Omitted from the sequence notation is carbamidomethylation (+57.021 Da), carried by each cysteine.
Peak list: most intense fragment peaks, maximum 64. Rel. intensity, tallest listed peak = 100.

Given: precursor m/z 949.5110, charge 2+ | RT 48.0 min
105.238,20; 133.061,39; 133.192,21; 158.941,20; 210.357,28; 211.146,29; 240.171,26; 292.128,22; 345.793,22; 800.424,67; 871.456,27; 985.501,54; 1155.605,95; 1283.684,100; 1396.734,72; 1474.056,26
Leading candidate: AYGPIIQGLNAPVNDLSR (prob. 90%)
Modified residues: none
Precursor error: +0.9 ppm
Share of listed intensity explained: 50%
Order not fixed by the main ion series: A1-G3, P4-I5, I6-Q7, A11-R18
Peaks accounted for: 871.456 (y8), 985.501 (y9), 1155.605 (y11), 1396.734 (y13), 292.128 (b3), 800.424 (b8)

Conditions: Digestion: trypsin. MS2 spectra: HCD, acquired on Q Exactive HF.